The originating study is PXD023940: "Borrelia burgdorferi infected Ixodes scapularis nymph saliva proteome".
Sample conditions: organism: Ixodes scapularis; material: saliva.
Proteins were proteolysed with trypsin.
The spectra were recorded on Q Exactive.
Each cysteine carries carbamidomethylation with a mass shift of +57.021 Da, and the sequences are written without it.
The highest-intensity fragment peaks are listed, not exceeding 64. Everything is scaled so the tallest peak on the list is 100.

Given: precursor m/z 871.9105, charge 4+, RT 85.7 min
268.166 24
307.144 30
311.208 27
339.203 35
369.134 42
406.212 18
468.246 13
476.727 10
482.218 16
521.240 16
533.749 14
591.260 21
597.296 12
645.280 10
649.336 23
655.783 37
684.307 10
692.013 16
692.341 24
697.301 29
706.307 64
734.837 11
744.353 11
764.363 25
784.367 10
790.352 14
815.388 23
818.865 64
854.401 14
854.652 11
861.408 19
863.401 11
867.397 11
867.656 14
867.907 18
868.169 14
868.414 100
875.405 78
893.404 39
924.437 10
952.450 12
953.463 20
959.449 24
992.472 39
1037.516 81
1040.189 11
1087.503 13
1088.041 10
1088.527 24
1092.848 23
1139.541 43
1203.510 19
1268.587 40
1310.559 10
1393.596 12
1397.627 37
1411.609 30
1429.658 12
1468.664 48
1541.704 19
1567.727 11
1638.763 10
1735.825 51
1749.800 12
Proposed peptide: AHCIYGLHNDETPAGLPAVAEEFVEDKDVCK
ID confidence: almost certain
Formula: C151H230N40O51S2
Theoretical neutral mass: 3483.6075 Da
Intensity explained: 85%
Bonds covered: 26 of 30
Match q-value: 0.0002
Precursor neutral mass: 3483.613 Da
Peak annotations:
268.166	int. GLP
307.144	y2
339.203	int. PAGL
369.134	b3
406.212	y3
468.246	int. PAVAE
476.727	b8^2
482.218	b4
521.240	y4
533.749	b9^2
591.260	b10^2
645.280	b5
649.336	y5
655.783	b11^2
692.013	y19^3
692.341	y19^3 13C
697.301	b12-H2O^2
706.307	b12^2
734.837	y12^2
764.363	y6
784.367	y13^2
790.352	b14^2
815.388	b7
818.865	b15^2
867.656	precursor-NH3^4
867.907	precursor-NH3^4 13C
868.414	y15^2
875.405	b16^2
893.404	y7
952.450	b8
953.463	y17^2
959.449	b18^2
992.472	y8
1037.516	y19^2
1088.041	y20^2
1092.848	y29^3
1139.541	y9
1268.587	y10
1310.559	b11
1393.596	b12-H2O
1397.627	y11
1411.609	b12
1468.664	y12
1567.727	y13
1638.763	y14
1735.825	y15
1749.800	b16